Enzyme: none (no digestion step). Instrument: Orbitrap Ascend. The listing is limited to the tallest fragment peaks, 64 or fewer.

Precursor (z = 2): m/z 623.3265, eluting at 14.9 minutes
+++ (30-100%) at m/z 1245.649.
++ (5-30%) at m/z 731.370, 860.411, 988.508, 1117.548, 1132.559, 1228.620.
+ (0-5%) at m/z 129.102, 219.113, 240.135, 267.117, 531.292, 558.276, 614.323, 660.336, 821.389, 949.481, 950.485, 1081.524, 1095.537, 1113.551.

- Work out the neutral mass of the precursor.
  Neutral mass = 2 × (m/z − 1.00728) = 1244.638 Da.

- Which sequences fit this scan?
  1) KEKEAENERL: 99%

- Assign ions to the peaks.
  y_4 = 531.29, y_5 = 660.34, y_6 = 731.37, y_7 = 860.41, y_8 = 988.51, y_9 = 1117.55, b_2-H2O = 240.14, prec-H2O++ = 614.32, prec = 1245.65

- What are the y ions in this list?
  y4, y5, y6, y7, y8 and y9.

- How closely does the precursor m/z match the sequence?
  A theoretical m/z of 623.3253 puts the error at +1.9 ppm.

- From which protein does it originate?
  Plectin (PLEC, Q15149), residues 1994 to 2003.

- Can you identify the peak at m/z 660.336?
  m/z 660.336 represents y_5, namely the last 5 residues (ENERL), charge 1+.